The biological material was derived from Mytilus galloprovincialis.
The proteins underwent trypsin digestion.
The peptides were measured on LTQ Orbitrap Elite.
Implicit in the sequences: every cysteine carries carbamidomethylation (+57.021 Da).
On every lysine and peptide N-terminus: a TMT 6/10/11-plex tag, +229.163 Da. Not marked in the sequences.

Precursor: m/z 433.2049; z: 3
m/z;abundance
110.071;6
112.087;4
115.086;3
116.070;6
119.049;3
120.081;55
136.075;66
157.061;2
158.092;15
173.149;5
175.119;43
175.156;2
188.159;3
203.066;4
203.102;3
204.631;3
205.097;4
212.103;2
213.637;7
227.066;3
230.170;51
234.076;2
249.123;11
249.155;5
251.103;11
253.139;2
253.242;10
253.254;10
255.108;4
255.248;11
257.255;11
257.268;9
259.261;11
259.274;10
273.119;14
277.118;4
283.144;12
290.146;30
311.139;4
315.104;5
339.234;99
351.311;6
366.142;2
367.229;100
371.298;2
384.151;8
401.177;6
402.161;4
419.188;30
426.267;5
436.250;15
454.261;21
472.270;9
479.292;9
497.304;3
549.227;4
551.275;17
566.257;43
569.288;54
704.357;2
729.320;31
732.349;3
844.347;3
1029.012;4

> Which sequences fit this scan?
{"HSN(deam)YFEDR": "99%"}

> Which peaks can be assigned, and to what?
  110.07 H immonium
  112.09 R-NH3 immonium
  120.08 F immonium
  136.08 Y immonium
  158.09 y1-NH3+
  175.12 y1+
  203.07 SN(deam) internal
  230.17 cleaved tag
  249.12 FE-CO internal
  273.12 y2-NH3+
  277.12 FE internal
  283.14 YF-CO internal
  290.15 y2+
  311.14 YF internal
  339.23 a1+
  367.23 b1+
  401.18 y3-H2O+
  402.16 y3-NH3+
  419.19 y3+
  426.27 a2+
  436.25 b2-H2O+
  454.26 b2+
  549.23 y4-NH3+
  551.28 b3-H2O+
  566.26 y4+
  569.29 b3+
  704.36 a4+
  729.32 y5+
  732.35 b4+
  844.35 y6+

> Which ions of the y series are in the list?
y1, y2, y3, y4, y5 and y6.